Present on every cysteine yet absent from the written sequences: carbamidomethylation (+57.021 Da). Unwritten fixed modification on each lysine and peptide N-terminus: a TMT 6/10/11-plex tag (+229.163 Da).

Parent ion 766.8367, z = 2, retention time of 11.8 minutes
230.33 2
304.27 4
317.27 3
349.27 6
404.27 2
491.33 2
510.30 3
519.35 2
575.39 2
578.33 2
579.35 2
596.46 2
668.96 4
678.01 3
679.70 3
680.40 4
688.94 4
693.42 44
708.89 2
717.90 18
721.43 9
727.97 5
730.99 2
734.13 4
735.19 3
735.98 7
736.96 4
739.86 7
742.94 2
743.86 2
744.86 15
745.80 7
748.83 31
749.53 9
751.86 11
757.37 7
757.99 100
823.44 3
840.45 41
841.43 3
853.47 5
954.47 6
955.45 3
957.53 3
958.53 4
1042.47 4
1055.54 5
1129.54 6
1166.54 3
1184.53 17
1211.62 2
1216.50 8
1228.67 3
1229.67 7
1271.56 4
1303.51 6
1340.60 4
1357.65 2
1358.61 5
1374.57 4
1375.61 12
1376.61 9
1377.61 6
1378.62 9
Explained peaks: 317.27 (b1+); 349.27 (y3+); 404.27 (b2+); 491.33 (b3+); 578.33 (b4+); 579.35 (y5+); 680.40 (y6+); 693.42 (b5+); 757.99 (p-H2O++); 823.44 (y7-NH3+); 840.45 (y7+); 841.43 (y7+ 13C); 853.47 (b6+); 954.47 (b7+); 1042.47 (y9+); 1055.54 (b8+); 1129.54 (y10+); 1166.54 (b9-H2O+); 1184.53 (b9+); 1216.50 (y11+); 1271.56 (b10+); 1340.60 (b11-H2O+); 1358.61 (b11+)
Sequences that fit:
- SSSSDCTTESSR (prob. 99%)
Mods: only the fixed ones
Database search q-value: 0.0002
Source protein: Protein PRR14L (PRR14L, Q5THK1)
Residues: 1725-1736
Taxon: Homo sapiens
Precursor neutral mass: 1531.659 Da

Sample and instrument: Sample source (organism): Homo sapiens. Proteolytic enzyme: trypsin. The spectra come from Orbitrap Fusion Lumos, and fragmentation was by CID. Fragments were measured at unit resolution, so match them within 0.5 m/z.